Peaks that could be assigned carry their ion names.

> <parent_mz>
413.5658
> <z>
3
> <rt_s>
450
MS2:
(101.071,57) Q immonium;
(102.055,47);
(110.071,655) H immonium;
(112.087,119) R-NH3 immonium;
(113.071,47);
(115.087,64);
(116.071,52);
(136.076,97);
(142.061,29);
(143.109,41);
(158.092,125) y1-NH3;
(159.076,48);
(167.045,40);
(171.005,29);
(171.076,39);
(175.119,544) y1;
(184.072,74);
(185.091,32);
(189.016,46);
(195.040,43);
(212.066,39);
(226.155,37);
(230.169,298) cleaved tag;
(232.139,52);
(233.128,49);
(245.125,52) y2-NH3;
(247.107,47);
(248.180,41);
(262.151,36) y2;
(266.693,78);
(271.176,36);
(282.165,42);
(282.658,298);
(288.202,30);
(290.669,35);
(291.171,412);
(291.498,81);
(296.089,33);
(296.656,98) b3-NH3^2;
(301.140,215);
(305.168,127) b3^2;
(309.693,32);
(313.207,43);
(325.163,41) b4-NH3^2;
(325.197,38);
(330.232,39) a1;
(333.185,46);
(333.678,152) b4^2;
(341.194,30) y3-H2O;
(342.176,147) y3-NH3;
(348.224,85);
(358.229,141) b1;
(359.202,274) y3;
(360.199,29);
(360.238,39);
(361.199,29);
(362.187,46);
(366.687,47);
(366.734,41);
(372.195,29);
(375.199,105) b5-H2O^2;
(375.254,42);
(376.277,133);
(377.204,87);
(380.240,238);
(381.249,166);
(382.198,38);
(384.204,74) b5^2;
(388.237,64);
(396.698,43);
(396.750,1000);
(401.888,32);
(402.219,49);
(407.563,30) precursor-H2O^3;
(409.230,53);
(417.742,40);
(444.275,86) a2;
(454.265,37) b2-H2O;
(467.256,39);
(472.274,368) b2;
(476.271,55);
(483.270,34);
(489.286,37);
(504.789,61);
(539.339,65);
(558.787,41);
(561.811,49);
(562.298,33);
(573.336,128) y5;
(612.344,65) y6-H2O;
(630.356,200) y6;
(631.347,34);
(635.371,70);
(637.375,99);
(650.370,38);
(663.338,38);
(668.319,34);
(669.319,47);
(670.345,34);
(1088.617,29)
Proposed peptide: (tmt)-QNHGTLPSR, very strong
Modifications: a TMT 6/10/11-plex tag on the N-terminus
Intensity explained: 42%
Cleavages seen: 8 of 8
Measured neutral mass: 1237.676 Da

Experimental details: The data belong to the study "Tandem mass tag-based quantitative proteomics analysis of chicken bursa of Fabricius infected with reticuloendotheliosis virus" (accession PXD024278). organism=Gallus gallus. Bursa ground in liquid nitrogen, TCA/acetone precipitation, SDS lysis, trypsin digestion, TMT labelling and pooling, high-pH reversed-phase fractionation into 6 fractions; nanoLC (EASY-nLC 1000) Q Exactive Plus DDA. The sample: strain: specific-pathogen-free chicken; material: bursa of Fabricius; fraction: 5. Enzyme: trypsin. Precursors were fragmented using HCD; instrument: Q Exactive Plus.